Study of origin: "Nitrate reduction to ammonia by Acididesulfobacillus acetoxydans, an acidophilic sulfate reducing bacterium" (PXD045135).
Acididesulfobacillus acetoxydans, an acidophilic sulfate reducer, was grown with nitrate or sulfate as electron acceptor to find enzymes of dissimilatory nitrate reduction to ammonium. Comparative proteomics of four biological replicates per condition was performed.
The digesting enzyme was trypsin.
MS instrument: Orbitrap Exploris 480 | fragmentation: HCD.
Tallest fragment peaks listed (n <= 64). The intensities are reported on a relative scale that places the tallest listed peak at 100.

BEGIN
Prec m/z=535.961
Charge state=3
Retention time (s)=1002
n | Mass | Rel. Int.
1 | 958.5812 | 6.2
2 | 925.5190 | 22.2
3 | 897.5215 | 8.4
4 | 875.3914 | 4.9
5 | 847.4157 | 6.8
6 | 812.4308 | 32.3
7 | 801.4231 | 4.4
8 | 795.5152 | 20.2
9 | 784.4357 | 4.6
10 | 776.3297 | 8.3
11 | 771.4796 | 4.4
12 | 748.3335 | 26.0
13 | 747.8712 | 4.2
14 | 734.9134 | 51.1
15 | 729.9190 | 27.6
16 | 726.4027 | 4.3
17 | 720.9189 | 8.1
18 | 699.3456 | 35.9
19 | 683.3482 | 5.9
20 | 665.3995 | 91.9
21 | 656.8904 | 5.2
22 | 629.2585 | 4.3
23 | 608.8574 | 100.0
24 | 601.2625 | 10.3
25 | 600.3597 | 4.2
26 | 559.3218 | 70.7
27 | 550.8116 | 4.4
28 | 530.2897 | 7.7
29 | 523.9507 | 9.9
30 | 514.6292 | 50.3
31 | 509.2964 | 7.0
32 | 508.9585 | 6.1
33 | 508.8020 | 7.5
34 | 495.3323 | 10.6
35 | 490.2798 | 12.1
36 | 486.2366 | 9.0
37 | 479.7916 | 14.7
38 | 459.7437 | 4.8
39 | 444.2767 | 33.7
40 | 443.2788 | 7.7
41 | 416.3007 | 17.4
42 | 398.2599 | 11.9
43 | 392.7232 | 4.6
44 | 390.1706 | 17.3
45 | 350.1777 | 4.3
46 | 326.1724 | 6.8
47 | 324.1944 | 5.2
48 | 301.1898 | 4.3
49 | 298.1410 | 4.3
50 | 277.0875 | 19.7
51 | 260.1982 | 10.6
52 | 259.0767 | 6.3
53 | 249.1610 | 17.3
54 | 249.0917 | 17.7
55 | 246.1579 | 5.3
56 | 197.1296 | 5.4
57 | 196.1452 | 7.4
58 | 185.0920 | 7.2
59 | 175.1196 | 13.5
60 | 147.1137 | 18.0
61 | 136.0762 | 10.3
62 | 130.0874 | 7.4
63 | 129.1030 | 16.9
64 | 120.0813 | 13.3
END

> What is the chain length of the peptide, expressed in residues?
13 residues.

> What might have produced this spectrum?
M[+15.9949]ELVTESRLDKLR (confident, 99%)

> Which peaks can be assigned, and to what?
175.1196: y1; 249.0917: a2; 259.0767: b2-H2O; 277.0875: b2; 326.1724: b3-CH4SO; 390.1706: b3; 416.3007: y3; 444.2767: y7 2+; 508.8020: y8 2+; 514.6292: precursor-CH4SO 3+; 530.2897: precursor-NH3 3+; 550.8116: y9-NH3 2+; 559.3218: y9 2+; 608.8574: y10 2+; 656.8904: y11-NH3 2+; 665.3995: y11 2+; 720.9189: y12-H2O 2+; 729.9190: y12 2+
Probably co-isolated: IYGPVKLPGK [z=2] - 147.1137: y1; 301.1898: y3; 771.4796: b7; 795.5152: y8; 958.5812: y9